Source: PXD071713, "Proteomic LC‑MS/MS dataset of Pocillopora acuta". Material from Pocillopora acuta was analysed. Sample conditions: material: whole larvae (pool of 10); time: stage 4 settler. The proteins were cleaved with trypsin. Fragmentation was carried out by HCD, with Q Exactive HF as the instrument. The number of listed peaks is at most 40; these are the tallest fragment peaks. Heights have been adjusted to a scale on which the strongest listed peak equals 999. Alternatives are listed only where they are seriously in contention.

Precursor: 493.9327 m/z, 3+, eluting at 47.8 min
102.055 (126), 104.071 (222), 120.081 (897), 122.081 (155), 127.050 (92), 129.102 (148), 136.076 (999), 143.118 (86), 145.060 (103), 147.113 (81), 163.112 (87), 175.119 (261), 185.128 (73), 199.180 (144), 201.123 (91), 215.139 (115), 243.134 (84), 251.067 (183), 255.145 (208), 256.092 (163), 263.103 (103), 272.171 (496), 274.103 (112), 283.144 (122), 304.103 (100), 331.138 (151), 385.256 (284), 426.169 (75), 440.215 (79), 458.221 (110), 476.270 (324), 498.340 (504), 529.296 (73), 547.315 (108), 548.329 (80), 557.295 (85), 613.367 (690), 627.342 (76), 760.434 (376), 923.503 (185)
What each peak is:
| m/z | ion |
|---|---|
| 175.119 | y1 +R |
| 272.171 | y2 +P |
| 385.256 | y3 +I |
| 498.340 | y4 +L |
| 613.367 | y5 +D |
| 760.434 | y6 +F |
| 923.503 | y7 +Y |
| 145.060 | b2 +GS |
| 274.103 | b3 +E |
| 458.221 | b5 +IA |
| 557.295 | b6 +V |
| 255.145 | y2-NH3 |
| 127.050 | b2-H2O |
| 256.092 | b3-H2O |
| 440.215 | b5-H2O |
| 529.296 | a6 |
| 185.128 | internal IA |
| 215.139 | internal EI-CO |
| 243.134 | internal EI |
| 263.103 | internal FD |
| 426.169 | internal YFD |
| 102.055 | immonium E |
| 120.081 | immonium F |
| 136.076 | immonium Y |
Possible sequences:
1. GSEIAVYFDLIPR (99%)
Elemental formula: C69H106N16O20 | Theoretical neutral mass: 1478.7769 Da | Backbone bonds with an ion: 10 of 12 | Protein match: Sortilin-related receptor (PMEA_00004050, A0AAU9WHT0) | Stretches of unproven order: G1-S2, I4-A5